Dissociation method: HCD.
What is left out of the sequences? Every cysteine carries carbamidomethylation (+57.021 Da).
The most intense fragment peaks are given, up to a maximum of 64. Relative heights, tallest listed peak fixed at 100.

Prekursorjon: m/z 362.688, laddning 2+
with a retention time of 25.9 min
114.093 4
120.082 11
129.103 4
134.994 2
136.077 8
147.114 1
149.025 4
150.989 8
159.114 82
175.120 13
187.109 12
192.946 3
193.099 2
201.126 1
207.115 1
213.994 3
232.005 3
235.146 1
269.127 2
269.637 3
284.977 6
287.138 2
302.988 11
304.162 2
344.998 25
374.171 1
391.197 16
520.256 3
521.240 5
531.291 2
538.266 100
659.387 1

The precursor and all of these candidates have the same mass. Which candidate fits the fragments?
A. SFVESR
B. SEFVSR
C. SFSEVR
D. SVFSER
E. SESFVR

SVFSER, option D.

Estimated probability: 95%
Peak identities: F immonium = 120.082, a2+ = 159.114, y1+ = 175.120, b2+ = 187.109, y4++ = 269.637, y2-NH3+ = 287.138, y2+ = 304.162, y3-NH3+ = 374.171, y3+ = 391.197, y4-H2O+ = 520.256, y4-NH3+ = 521.240, y4+ = 538.266